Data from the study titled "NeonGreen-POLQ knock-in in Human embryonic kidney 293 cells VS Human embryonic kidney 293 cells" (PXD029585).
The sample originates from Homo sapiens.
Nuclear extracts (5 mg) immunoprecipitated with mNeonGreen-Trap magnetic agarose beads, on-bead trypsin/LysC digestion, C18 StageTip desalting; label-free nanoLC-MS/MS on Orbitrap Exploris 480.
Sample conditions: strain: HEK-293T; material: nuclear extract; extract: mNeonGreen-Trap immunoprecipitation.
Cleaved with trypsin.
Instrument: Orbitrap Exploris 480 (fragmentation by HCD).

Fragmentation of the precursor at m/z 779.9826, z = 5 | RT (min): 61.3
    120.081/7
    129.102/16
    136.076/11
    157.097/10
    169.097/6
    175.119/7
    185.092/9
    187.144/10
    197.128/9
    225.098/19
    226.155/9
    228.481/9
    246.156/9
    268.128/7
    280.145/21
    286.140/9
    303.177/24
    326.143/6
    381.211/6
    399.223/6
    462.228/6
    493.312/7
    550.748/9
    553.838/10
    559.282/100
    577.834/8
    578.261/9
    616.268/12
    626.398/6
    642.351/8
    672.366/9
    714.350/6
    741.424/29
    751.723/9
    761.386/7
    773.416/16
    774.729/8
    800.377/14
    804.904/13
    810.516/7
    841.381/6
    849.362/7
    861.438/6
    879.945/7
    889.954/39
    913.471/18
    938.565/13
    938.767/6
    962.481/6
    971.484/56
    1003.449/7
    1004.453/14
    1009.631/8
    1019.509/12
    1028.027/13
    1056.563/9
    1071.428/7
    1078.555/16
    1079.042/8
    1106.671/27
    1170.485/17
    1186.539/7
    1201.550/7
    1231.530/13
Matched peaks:
175.12,y1+ +R
246.16,y2+ +A
462.23,y4+ +SE
559.28,y5+ +P
280.15,y5++
672.37,y6+ +L
773.42,y7+ +T
225.10,b2+ +SH
326.14,b3+ +T
841.38,b8+
1071.43,b10+ +DD
1170.49,b11+ +V
938.77,b27+++
399.22,int TLPS
493.31,int PKAPV
Peptide matches:
1) SHTASELDDDVPKANCLSTESTDTPKAPVITLPSEAR | 0.90
Precursor mass error: -0.7 ppm
Matched intensity: 29%
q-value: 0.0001
Protein: Zinc finger protein 64 (ZFP64, Q9NTW7)
Observed mass: 3894.877 Da
Residues whose order the peaks leave open: S1-H2, A4-D8, P12-A27, P28-I30, S34-E35